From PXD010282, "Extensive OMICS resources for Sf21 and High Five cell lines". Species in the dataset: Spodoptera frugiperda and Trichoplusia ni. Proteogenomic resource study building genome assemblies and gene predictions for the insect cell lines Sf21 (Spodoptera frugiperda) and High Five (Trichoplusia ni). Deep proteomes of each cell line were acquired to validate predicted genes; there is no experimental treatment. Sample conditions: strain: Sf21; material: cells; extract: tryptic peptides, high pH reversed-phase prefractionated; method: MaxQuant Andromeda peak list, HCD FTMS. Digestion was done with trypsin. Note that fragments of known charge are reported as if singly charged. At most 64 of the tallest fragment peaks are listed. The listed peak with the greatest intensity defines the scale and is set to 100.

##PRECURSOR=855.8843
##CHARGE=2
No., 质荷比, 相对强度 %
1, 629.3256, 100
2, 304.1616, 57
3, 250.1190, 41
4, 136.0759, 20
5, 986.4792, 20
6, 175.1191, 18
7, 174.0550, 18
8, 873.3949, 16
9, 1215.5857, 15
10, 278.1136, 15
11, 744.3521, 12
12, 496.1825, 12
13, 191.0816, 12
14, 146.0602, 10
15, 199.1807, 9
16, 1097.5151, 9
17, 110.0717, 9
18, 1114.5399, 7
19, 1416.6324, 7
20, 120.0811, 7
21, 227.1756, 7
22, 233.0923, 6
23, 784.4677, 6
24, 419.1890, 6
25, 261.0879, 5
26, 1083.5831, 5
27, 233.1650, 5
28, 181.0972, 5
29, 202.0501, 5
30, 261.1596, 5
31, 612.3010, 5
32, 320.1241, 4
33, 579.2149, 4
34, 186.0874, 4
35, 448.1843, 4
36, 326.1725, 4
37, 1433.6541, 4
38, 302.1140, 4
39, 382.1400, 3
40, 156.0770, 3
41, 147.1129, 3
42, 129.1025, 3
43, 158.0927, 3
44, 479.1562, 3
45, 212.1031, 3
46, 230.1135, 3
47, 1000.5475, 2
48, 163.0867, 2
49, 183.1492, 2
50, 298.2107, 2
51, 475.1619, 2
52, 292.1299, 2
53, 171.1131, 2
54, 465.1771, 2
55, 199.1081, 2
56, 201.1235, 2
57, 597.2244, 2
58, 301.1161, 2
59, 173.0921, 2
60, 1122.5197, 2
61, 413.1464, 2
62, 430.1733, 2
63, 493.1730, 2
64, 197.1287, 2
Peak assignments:
136.0759,imm Y
158.0927,y_1-NH3
175.1191,y_1
212.1031,internal TQ-H2O
230.1135,internal TQ
250.1190,a_2
261.0879,b_2-NH3
278.1136,b_2
292.1299,internal W(diox)T-CO
302.1140,internal W(diox)T-H2O
304.1616,y_2
320.1241,internal W(diox)T
326.1725,internal DPL
382.1400,internal YW(diox)
419.1890,y_3
430.1733,internal W(diox)TQ-H2O
448.1843,internal W(diox)TQ
479.1562,b_3-NH3
496.1825,b_3
579.2149,b_4-H2O
597.2244,b_4
612.3010,y_5-NH3
629.3256,y_5
744.3521,y_6
873.3949,y_7
986.4792,y_8
1097.5151,y_9-NH3
1114.5399,y_9
1215.5857,y_10
1416.6324,y_11-NH3
1433.6541,y_11
Best match: NYW(diox)TQLEDPLDER
Confidence: probable, 90%
Modifications: dioxidation on W3 | Chemical formula: C74H107N19O28 | Residues whose order the peaks leave open: N1-Y2, P9-L10